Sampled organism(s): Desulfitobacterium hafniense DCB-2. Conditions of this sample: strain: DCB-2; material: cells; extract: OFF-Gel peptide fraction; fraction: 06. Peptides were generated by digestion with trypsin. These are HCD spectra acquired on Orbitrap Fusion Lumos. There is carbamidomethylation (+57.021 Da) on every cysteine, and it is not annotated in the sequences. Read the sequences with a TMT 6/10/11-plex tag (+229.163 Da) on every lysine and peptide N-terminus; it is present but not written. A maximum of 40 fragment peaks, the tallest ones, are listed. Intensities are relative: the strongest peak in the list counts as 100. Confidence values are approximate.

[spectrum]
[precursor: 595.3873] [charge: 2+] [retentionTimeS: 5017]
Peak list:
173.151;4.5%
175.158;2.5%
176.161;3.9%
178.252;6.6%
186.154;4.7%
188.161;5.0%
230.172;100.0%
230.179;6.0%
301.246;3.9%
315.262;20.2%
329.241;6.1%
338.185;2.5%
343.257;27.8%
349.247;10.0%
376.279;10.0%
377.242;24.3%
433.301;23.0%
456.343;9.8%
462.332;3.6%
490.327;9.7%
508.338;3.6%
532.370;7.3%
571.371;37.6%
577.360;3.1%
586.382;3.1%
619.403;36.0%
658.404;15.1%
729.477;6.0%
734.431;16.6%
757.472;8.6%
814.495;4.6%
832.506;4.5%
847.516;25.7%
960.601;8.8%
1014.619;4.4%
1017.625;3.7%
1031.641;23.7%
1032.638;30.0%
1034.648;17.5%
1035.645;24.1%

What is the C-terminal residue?
K = lysine.

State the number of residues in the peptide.
Its length is 7 residues.

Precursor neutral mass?
A neutral mass of 1188.760 Da follows from (m/z − 1.00728) × 2.

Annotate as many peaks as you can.
230.172 [tag ion] | 315.262 [a1] | 343.257 [b1] | 376.279 [y1] | 433.301 [y2] | 456.343 [b2] | 532.370 [y3] | 571.371 [b3] | 586.382 [precursor-H2O 2+] | 619.403 [y4] | 658.404 [b4] | 729.477 [a5] | 734.431 [y5] | 757.472 [b5] | 814.495 [b6] | 847.516 [y6]

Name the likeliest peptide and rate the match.
ILDSVGK
Match probability: 99%

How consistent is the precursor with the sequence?
Theoretical m/z = 595.3815, thus error = +9.8 ppm.